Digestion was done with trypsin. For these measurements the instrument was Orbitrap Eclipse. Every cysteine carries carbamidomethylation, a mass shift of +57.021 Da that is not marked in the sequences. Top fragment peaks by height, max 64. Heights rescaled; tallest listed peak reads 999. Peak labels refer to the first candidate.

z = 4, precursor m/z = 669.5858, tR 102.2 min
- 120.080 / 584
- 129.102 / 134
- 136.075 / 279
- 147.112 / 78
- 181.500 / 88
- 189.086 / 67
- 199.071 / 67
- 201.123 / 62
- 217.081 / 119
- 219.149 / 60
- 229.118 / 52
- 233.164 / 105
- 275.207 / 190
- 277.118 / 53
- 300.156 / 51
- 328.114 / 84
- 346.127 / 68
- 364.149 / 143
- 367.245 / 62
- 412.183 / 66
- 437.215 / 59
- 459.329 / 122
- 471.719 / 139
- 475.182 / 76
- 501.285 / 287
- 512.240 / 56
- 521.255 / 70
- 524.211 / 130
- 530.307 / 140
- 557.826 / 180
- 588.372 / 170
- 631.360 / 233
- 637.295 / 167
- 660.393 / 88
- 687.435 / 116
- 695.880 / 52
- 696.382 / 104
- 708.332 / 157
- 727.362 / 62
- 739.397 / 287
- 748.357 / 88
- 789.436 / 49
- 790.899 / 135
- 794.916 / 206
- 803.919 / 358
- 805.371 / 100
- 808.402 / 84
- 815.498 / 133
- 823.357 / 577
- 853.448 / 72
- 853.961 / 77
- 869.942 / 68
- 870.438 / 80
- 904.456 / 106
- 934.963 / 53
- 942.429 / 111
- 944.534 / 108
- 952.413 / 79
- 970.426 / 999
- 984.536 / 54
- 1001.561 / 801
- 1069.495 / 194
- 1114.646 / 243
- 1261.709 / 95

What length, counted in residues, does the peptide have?
24 amino acid residues.

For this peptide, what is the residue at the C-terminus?
Lysine, written K.

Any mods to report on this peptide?
Yes, it bears deamidation on N1.

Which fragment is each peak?
147.112: y(1); 275.207: y(2); 459.329: y(4); 588.372: y(5); 687.435: y(6); 815.498: y(7); 944.534: y(8); 1001.561: y(9); 501.285: y(9) 2+; 1114.646: y(10); 557.826: y(10) 2+; 1261.709: y(11); 631.360: y(11) 2+; 695.880: y(12) 2+; 739.397: y(13) 2+; 803.919: y(14) 2+; 853.448: y(15) 2+; 524.211: b(5); 637.295: b(6); 708.332: b(7); 823.357: b(8); 412.183: b(8) 2+; 970.426: b(9); 1069.495: b(10); 129.102: y(1)-H2O; 984.536: y(9)-NH3; 794.916: y(14)-H2O 2+; 952.413: b(9)-H2O; 942.429: a(9); 189.086: internal-ES-CO; 199.071: internal-ES-H2O; 201.123: internal-VE-CO; 217.081: internal-ES; 229.118: internal-VE; 277.118: internal-EF; 300.156: internal-LAD; 328.114: internal-ESE-H2O; 346.127: internal-ESE; 364.149: internal-SEF; 437.215: internal-HLAD; 120.080: Imm-F

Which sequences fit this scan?
  N[Deamidated]GDVHLADFVESEFLGEQVEAIKK [95%]

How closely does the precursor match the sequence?
Since the calculated m/z is 669.5854, the error works out to +0.5 ppm.

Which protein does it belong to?
Ferritin (KIW84_021039, A0A9D4Y7B2, Pisum sativum), residues 236 to 259.